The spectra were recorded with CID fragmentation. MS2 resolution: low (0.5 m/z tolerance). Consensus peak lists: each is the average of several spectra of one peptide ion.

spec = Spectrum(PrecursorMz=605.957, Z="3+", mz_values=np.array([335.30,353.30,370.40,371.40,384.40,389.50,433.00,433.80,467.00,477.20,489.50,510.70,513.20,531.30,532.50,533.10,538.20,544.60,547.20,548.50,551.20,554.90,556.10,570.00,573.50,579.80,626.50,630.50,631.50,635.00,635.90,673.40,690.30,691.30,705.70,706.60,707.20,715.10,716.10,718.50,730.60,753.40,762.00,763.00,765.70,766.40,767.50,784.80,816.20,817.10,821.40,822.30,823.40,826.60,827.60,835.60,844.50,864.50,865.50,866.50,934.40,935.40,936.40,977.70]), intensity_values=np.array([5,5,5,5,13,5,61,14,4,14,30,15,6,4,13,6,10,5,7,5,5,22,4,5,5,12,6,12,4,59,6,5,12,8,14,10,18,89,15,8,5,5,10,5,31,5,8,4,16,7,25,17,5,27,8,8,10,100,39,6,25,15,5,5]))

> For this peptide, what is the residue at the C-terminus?
K, that is, lysine.

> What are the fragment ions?
630.50	y5
767.50	y6
384.40	y6(2+)
864.50	y7
433.00	y7(2+)
977.70	y8
489.50	y8(2+)
554.90	y9(2+)
635.00	y10(2+)
715.10	y11(2+)
765.70	y12(2+)
510.70	y12(3+)
816.20	y13(2+)
844.50	y14(2+)
690.30	b6-18
934.40	b8-18
762.00	b13-18(2+)
826.60	b14-18(2+)
835.60	b14(2+) or y14-18(2+)
631.50	y5 13C
865.50	y7 13C
935.40	b8-18 13C

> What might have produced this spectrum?
QGTTC[Carbamidomethyl]C[Carbamidomethyl]MIPHLQIEK
Certainty: 99%